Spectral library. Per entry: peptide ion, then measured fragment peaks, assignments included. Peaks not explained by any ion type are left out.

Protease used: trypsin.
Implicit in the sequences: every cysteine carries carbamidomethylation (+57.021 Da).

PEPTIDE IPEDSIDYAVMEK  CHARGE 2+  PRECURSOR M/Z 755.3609
698.817 : 1.00 y12^2
1170.531 : 0.56 y10
855.390 : 0.42 y7
1299.574 : 0.41 y11
227.102 : 0.39 int(PE)
407.195 : 0.37 y3
342.129 : 0.36 int(PED)
199.107 : 0.34 int(PE-CO)
740.364 : 0.26 y6
147.113 : 0.25 y1
1055.503 : 0.23 y9
129.102 : 0.18 y1-H2O
506.264 : 0.18 y4
1396.625 : 0.17 y12
657.270 : 0.17 int(PEDSID)
183.149 : 0.16 a2
258.144 : 0.15 y2-H2O
429.161 : 0.15 int(PEDS)
689.812 : 0.15 y12-H2O^2
130.086 : 0.15 y1-NH3
968.476 : 0.14 y8
577.300 : 0.14 y5
211.143 : 0.14 b2
276.155 : 0.14 y2
524.234 : 0.13 b5-H2O
136.075 : 0.11 Y immonium
514.249 : 0.08 a5
1281.567 : 0.07 y11-H2O
542.245 : 0.07 b5
350.135 : 0.06 int(DYA)
455.211 : 0.06 b4
449.203 : 0.06 int(DYAV)
201.123 : 0.05 int(SI)
1004.452 : 0.05 b9
770.355 : 0.05 b7
261.089 : 0.05 int(ME)
340.186 : 0.04 b3
104.053 : 0.04 M immonium
102.055 : 0.03 E immonium
235.107 : 0.02 int(YA)
How sure: high

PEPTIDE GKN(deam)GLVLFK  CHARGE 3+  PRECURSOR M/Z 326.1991
147.113 : 1.00 y1
120.081 : 0.88 F immonium
294.181 : 0.86 y2
129.102 : 0.85 y1-H2O
407.264 : 0.61 y3
130.086 : 0.59 y1-NH3
471.255 : 0.34 b5
186.123 : 0.26 b2
506.333 : 0.20 y4
414.233 : 0.16 int(KN(deam)GL)
276.170 : 0.13 y2-H2O
286.139 : 0.10 int(N(deam)GL)
443.259 : 0.10 a5
453.244 : 0.07 b5-H2O
358.171 : 0.07 b4
204.135 : 0.04 y3^2
253.670 : 0.04 y4^2
570.321 : 0.04 b6
340.161 : 0.02 b4-H2O
169.097 : 0.02 b2-NH3
385.208 : 0.02 int(N(deam)GLV)
454.227 : 0.02 b5-NH3
301.149 : 0.02 b3
How sure: high